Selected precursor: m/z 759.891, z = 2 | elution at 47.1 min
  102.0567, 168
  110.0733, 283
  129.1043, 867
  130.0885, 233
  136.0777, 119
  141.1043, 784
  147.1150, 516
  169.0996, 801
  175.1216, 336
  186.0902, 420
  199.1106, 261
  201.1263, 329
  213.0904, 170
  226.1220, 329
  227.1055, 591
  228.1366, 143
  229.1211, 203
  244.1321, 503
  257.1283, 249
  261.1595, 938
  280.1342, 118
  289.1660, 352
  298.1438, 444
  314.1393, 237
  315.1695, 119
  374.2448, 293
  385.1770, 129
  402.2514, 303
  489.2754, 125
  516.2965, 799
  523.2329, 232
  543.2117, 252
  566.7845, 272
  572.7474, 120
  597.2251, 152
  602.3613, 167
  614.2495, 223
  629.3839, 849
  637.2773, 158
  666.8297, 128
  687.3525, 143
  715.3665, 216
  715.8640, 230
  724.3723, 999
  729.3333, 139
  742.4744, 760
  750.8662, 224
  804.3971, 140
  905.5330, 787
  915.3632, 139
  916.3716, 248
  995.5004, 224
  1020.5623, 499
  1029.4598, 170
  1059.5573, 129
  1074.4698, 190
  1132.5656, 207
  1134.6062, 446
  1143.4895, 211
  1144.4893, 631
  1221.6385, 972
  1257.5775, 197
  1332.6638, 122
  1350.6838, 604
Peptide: APESNDYLLNINR, firm, 99%
Chemical formula: C65H103N19O23
Monoisotopic mass: 1517.7474 Da
Neutral mass: 1517.767 Da
Stretches of unproven order: none
Identified fragments: y12 2+ at 724.3723, y10 at 1221.6385, y5 at 629.3839, b2 at 169.0996, y4 at 516.2965, y7 at 905.5330, a2 at 141.1043, y6 at 742.4744, y11 at 1350.6838, int PE at 227.1055, y8 at 1020.5623, y9 at 1134.6062, b3 at 298.1438, y2 at 289.1660, y1 at 175.1216, y3 at 402.2514, int PE-CO at 199.1106, int PESND at 543.2117, int PES at 314.1393, y12-NH3 2+ at 715.8640, b6 at 614.2495, y12-H2O 2+ at 715.3665, immonium E at 102.0567, b6-NH3 at 597.2251, int LN at 228.1366, b4 at 385.1770, y11-H2O at 1332.6638, immonium Y at 136.0777, b3-H2O at 280.1342

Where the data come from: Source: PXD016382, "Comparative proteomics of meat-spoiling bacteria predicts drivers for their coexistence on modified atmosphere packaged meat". The sample: material: bacterial cells; medium: meat simulation medium; time: exponential growth phase. Protease: trypsin. Setup: Q Exactive HF-X, HCD.